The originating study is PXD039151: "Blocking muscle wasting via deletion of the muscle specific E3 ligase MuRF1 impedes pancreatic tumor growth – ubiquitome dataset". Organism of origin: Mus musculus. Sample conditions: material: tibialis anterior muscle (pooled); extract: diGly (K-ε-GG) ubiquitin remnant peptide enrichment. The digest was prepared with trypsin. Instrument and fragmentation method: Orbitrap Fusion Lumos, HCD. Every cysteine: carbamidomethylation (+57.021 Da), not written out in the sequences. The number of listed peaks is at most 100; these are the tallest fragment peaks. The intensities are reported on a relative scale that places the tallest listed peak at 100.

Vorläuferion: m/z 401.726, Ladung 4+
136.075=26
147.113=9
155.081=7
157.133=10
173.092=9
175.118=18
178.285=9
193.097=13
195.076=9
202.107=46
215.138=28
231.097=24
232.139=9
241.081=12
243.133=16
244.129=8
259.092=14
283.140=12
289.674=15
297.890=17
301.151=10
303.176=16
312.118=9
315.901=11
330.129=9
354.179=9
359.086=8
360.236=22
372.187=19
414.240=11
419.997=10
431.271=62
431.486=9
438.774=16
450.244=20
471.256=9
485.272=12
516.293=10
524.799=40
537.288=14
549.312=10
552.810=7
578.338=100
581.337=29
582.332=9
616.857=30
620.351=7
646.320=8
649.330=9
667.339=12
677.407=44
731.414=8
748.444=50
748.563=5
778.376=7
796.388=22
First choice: IEEALGDKAVFAGRK, probability 0.99
Molecular formula: C71H118N20O22
Calculated monoisotopic mass: 1602.8730 Da
Bond coverage: 11 of 14
Source protein: Beta-enolase (Eno3, P21550)
Residues: 413-427
Stretches of unproven order: I1-E2, G6-D7, G13-R14
Labelled peaks:
147.113,y1
215.138,a2
231.097,internal EE-28
241.081,internal EE-18
243.133,b2
244.129,internal DK
259.092,internal EE
289.674,y5^2+
301.151,internal GDK
312.118,internal EEA-18
330.129,internal EEA
360.236,y3
372.187,internal GDKA
414.240,y4-17
431.271,y4
438.774,y8^2+
524.799,y10^2+
578.338,y5
581.337,y11^2+
616.857,y12^2+
677.407,y6
731.414,y7-17
748.444,y7